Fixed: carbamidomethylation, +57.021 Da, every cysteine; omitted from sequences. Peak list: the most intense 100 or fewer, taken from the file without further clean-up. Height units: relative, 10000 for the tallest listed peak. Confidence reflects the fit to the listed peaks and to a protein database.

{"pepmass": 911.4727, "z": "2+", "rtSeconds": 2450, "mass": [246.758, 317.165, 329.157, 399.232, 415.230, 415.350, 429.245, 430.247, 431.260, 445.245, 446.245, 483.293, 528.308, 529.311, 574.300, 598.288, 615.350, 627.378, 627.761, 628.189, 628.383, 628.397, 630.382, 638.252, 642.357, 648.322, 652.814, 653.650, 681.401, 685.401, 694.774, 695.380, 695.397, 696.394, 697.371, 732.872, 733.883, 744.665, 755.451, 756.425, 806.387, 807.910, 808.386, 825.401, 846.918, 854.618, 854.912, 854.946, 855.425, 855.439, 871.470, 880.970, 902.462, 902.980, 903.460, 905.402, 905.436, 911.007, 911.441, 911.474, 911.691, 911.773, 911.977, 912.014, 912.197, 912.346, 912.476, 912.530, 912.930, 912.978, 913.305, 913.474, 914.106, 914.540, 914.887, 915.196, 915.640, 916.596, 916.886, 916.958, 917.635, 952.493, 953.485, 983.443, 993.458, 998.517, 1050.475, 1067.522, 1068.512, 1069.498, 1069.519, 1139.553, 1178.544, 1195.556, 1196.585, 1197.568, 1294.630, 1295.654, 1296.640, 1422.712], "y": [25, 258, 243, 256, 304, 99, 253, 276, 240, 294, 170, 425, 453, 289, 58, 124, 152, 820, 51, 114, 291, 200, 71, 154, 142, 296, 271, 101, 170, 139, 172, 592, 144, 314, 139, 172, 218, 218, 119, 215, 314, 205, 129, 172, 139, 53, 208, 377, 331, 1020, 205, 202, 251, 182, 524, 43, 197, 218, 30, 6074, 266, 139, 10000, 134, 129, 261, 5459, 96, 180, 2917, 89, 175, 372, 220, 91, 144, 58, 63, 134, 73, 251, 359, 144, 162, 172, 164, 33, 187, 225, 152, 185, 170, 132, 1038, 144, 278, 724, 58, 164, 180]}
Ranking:
1. IPFAVVGADQEHLVNGR (99%)
Calculated mass: 1820.9533 Da
Precursor error: -12.3 ppm
Measured neutral mass: 1820.931 Da
Stretches of unproven order: P2-F3, G7-A8, H12-L13, V14-R17
Peak assignments: 329.157 (y3-NH3), 415.230 (internal PFAV), 429.245 (b4), 445.245 (y4), 446.245 (y4 M+1), 528.308 (b5), 529.311 (b5 M+1), 598.288 (y11 2+), 627.378 (b6), 628.383 (b6 M+1), 695.397 (y6), 697.371 (y13 2+), 732.872 (y14 2+), 755.451 (b8), 854.946 (y16 2+), 902.462 (prec-H2O 2+), 902.980 (prec-NH3 2+), 911.474 (prec 2+), 911.977 (prec 2+ M+1), 952.493 (y8), 998.517 (b10), 1050.475 (y9-NH3), 1067.522 (y9), 1178.544 (y11-NH3), 1195.556 (y11), 1294.630 (y12)

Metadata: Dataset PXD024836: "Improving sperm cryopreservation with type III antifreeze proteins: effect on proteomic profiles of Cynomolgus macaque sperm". Recorded for this sample: organism: Macaca fascicularis; material: sperm. Protein digestion was performed with trypsin. The spectra were recorded on timsTOF Pro.